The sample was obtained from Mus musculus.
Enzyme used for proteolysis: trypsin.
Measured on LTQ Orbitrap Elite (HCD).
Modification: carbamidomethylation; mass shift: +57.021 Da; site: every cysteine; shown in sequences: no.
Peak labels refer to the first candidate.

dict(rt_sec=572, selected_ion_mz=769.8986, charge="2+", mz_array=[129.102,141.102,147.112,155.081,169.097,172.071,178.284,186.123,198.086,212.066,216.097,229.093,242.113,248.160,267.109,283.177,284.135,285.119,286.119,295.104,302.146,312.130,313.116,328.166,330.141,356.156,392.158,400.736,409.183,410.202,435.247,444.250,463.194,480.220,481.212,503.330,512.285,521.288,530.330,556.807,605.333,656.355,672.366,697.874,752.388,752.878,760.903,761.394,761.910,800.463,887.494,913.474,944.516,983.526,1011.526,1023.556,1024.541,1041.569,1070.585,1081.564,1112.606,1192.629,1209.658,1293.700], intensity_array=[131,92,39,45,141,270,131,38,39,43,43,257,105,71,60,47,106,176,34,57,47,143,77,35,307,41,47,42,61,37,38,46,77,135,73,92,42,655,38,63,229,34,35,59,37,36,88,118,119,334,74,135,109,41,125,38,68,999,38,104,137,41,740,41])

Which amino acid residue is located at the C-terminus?
Residue: lysine (K).

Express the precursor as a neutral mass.
(m/z − 1.00728) × 2 = 1537.783 Da.

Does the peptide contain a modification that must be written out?
No modifications to list.

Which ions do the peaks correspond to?
147.112: y1
503.330: y4
800.463: y7
887.494: y8
444.250: y8++
944.516: y9
1041.569: y10
521.288: y10++
1112.606: y11
556.807: y11++
1209.658: y12
605.333: y12++
172.071: b2
229.093: b3
330.141: b4
129.102: y1-H2O
435.247: y8-H2O++
1023.556: y10-H2O
1024.541: y10-NH3
512.285: y10-H2O++
1192.629: y12-NH3
212.066: b3-NH3
312.130: b4-H2O
313.116: b4-NH3
409.183: b5-H2O
480.220: b6-H2O
302.146: a4
141.102: int(PA-CO)
155.081: int(PG)
169.097: int(PA)
198.086: int(GGT-H2O)
216.097: int(GGT)
242.113: int(PGS)
410.202: int(PAPGS)

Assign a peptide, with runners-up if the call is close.
NGGTPAPGSPAESLRK, firm, 99%

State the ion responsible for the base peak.
m/z 1041.569 is labelled y10, which refers to the last 10 residues (PGSPAESLRK), charge 1+.